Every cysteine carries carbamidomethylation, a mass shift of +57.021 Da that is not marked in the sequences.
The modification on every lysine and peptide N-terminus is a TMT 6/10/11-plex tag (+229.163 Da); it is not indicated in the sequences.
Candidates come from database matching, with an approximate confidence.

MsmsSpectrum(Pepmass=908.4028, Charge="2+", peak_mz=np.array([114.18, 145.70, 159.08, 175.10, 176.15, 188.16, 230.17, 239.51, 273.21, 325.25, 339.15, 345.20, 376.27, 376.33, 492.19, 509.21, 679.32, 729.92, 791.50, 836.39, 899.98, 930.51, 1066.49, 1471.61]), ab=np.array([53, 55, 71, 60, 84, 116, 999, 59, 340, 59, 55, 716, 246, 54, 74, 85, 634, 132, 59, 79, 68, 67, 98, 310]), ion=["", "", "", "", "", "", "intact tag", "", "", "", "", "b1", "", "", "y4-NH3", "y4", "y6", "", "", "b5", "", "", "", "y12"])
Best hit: DPYCAWDGISCSR [0.90]
Modifications: only the fixed ones | Formula: C74[13C]4H115N20[15N]O25S2 | Monoisotopic mass: 1814.7919 Da | Precursor mass error: -0.5 ppm | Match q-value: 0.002 | Source protein: Semaphorin-3E (SEMA3E, O15041) | Neutral mass: 1814.791 Da | Order not fixed by the main ion series: P2-A5, W6-D7, G8-I9, S10-R13

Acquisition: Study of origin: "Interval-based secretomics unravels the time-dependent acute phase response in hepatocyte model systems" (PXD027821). The sample is from Homo sapiens. Recorded for this sample: material: secretome (cell culture supernatant). Digestion was done with trypsin. Instrument: Q Exactive.